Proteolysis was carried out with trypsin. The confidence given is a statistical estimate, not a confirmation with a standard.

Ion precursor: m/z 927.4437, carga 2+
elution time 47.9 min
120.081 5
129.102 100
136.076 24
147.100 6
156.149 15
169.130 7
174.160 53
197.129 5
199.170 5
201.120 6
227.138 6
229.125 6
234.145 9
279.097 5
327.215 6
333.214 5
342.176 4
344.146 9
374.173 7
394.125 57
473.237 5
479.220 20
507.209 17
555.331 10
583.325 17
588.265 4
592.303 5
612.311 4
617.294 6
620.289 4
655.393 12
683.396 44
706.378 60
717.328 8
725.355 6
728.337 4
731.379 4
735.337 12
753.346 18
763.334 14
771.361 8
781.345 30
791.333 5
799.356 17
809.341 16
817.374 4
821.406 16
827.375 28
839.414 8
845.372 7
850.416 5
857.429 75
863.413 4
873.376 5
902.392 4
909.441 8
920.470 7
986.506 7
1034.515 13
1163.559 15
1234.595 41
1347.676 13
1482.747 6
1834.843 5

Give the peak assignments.
234.145 [y2]; 333.214 [y3]; 706.378 [y6]; 821.406 [y7]; 920.470 [y8]; 1034.515 [y9]; 1163.559 [y10]; 1234.595 [y11]; 1347.676 [y12]; 279.097 [b2]; 394.125 [b3]; 507.209 [b4]; 620.289 [b5]; 129.102 [y1-H2O]; 592.303 [y5-NH3]; 344.146 [int(DDL)]; 374.173 [int(PEF)]; 473.237 [int(PEFV)]; 120.081 [imm. F]; 136.076 [imm. Y]

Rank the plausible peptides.
YDDLIAENVDPEFVSK
Posterior probability: 99%

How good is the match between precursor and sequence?
Compared with the calculated m/z (927.4438), the error amounts to -0.1 ppm.